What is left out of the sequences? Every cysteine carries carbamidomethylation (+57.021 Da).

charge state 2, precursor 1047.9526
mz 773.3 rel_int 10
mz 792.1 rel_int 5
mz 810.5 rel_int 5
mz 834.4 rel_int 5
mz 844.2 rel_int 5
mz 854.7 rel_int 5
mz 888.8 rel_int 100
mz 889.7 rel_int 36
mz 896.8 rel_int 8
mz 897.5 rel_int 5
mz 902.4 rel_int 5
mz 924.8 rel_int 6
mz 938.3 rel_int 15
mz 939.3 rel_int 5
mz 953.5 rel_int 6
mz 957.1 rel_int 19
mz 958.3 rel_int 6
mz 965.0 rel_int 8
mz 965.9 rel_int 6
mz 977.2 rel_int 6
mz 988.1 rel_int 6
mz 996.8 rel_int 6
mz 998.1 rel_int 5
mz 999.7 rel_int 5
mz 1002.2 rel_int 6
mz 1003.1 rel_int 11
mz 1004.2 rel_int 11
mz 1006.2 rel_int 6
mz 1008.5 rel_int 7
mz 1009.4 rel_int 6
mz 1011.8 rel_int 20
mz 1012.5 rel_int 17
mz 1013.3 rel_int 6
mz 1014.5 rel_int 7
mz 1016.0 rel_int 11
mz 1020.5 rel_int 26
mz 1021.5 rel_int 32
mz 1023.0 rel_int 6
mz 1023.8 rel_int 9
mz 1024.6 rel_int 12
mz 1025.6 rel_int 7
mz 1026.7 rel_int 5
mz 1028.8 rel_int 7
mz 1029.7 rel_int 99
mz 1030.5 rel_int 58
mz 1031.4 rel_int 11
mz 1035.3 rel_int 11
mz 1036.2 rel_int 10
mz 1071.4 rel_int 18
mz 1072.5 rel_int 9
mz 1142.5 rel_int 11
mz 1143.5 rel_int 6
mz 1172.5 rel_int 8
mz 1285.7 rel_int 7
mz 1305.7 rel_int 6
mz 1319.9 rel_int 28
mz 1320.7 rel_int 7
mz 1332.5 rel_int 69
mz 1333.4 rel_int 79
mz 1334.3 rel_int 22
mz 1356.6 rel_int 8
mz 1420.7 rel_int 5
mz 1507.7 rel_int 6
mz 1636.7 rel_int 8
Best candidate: N[+0.9840]MLVESDYAGDDYDLFAR (85%); alternatively another sequence or form (15%)
Modifications: deamidation on N1
Matched intensity: 11%
Species: Chlamydomonas reinhardtii
Neutral mass: 2093.891 Da
Interpreted peaks: 1014.5 y8 | 1071.4 y9 +G | 1142.5 y10 +A | 1305.7 y11 +Y | 1420.7 y12 +D | 1507.7 y13 +S | 1636.7 y14 +E | 953.5 b8 | 1024.6 b9 +A | 773.3 b7-NH3 | 1025.6 b9+i | 1072.5 y9+i | 1143.5 y10+i

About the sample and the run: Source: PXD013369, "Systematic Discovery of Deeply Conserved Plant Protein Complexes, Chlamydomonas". The sample material stems from Chlamydomonas reinhardtii. The sample: run type: fraction series; strain: UTEX 2337 (cell wall-less); material: whole cells; extract: nuclear extract (CelLytic PN kit); method: size exclusion fractionation (BioSep-SEC-s4000), Orbitrap Fusion; fraction: 14. Digested with trypsin. Fragment tolerance: 0.5 m/z.